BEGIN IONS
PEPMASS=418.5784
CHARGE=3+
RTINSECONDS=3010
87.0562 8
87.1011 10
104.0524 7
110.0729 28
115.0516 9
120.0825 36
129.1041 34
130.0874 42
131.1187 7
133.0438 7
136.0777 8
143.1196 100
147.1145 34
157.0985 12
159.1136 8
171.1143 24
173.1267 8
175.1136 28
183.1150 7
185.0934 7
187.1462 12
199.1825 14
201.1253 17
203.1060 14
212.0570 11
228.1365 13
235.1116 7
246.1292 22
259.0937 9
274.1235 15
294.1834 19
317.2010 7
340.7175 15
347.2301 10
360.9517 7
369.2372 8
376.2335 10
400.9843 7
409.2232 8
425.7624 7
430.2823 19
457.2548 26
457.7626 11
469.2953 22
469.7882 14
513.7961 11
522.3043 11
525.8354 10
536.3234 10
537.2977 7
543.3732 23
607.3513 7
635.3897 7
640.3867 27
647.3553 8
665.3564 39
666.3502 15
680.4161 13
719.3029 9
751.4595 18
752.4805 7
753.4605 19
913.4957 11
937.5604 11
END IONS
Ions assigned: 147.1145 y1 +K, 347.2301 y3 +SL, 640.3867 y6 +GHV, 753.4605 y7 +L, 913.4957 y8 +C[Carbamidomethyl], 457.2548 y8++, 513.7961 y9++ +I, 115.0516 b2 +GG, 228.1365 b3 +L, 129.1041 y1-H2O, 130.0874 y1-NH3, 87.0562 a2, 110.0729 imm. H, 133.0438 imm. C(cam)
Top candidate: GGLIC[Carbamidomethyl]LGHVSLK
Est. probability: 0.99
Mods: carbamidomethylation on C5; Share of listed intensity explained: 28%; Bonds covered: 7 of 11; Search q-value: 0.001; Taxon: Homo sapiens; Observed mass: 1252.713 Da; Cleavage: one end was not made by the enzyme; Order not fixed by the main ion series: G7-V9, S10-L11

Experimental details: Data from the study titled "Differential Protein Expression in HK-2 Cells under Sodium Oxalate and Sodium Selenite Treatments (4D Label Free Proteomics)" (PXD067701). The sample analysed here came from Homo sapiens. Conditions of this sample: strain: HK-2; material: cells. The protease used was trypsin. MS/MS on Q Exactive, fragmentation by HCD.